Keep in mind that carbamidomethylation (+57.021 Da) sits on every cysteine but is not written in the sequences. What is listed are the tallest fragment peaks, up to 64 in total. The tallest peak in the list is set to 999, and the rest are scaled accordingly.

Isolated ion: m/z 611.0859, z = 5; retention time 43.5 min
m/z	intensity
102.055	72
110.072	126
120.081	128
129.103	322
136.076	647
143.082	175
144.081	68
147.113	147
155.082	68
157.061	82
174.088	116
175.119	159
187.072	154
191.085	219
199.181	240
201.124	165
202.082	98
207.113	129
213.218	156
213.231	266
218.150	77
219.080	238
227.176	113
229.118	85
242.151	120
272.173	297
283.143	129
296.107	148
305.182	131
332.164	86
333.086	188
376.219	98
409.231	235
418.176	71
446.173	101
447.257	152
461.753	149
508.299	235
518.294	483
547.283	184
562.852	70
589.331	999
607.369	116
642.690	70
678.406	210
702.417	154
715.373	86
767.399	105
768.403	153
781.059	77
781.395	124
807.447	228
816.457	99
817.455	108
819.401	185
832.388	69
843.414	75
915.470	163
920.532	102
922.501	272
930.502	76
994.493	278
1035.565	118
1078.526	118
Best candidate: NSCYADGDEDYKVEEKLDIEAVVHPR (prob. 0.99)
Modifications: only the fixed ones
Chemical formula: C130H199N35O48S
Monoisotopic mass: 3050.3927 Da
Precursor error: +0.1 ppm
Share of listed intensity explained: 30%
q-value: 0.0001
From protein: A-kinase anchor protein 11 (AKAP11, Q9UKA4)
Protein positions: 1288-1313
Protein's organism: Homo sapiens
Annotation:
175.119  y1
272.173  y2
409.231  y3
508.299  y4
607.369  y5
678.406  y6
807.447  y7
920.532  y8
1035.565  y9
817.455  y14²⁺
781.059  y20³⁺
819.401  y21³⁺
202.082  b2
174.088  a2
102.055  immonium E
110.072  immonium H
136.076  immonium Y
781.395  y20³⁺ 13C

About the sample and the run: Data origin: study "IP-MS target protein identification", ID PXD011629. Experimental condition: material: SDS-PAGE gel band of immunoprecipitate; treatment: immunoprecipitation with monoclonal antibody; extract: antibody pull-down, in-gel digest. Enzyme: trypsin. Fragmentation method: HCD.